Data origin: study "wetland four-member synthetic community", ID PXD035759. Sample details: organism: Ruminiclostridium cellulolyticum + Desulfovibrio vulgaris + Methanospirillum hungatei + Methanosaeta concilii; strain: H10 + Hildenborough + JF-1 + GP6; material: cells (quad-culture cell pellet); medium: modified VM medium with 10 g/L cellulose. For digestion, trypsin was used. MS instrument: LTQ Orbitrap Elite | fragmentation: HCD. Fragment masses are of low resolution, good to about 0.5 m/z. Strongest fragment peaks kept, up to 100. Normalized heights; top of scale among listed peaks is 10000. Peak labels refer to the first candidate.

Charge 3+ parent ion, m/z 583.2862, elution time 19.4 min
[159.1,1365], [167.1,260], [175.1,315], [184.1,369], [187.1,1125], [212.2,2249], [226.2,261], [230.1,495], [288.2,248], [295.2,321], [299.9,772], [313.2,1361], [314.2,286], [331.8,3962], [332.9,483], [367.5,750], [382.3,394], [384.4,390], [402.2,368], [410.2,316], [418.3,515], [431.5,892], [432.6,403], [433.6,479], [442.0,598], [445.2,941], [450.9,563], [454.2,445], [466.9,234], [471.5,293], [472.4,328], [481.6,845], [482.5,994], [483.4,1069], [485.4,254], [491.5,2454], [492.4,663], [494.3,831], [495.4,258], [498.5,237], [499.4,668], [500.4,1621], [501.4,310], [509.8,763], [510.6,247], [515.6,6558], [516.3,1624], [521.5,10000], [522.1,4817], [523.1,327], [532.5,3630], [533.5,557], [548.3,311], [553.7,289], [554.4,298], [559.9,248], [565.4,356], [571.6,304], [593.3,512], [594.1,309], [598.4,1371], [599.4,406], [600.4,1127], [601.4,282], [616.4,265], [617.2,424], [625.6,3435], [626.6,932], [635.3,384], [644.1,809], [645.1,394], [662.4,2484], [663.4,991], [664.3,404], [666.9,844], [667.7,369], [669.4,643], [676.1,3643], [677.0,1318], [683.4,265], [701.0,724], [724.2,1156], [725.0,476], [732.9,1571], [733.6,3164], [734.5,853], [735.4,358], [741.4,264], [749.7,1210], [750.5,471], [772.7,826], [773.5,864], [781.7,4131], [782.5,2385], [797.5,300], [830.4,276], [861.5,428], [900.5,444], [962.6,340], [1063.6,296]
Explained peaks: 521.5 y14+++, 781.7 y14++, 331.8 y6++, 676.1 y12++, 532.5 y10++, 625.6 y11++, 662.4 y6, 732.9 y13++, 159.1 immonium W, 187.1 b2, 663.4 y6 13C, 431.5 y8++, 481.6 y9++, 666.9 y12-H2O++, 418.3 y4, 861.5 y8, 565.4 y5, 962.6 y9, 175.1 y1, 1063.6 y10
Suggested sequence: ADPNTWTTKAPM(ox)ATAR
Reliability: 99%
Alternative assignments: none found
Molecular formula: C74H118N22O25S; Calculated mass: 1746.8359 Da; Matched intensity: 39%; Bonds covered: 11 of 15; Source protein: Kelch repeat protein (Ccel_0108, B8I4E2); Protein's organism: Ruminiclostridium cellulolyticum; Observed mass: 1746.837 Da; Termini: one end was not made by the enzyme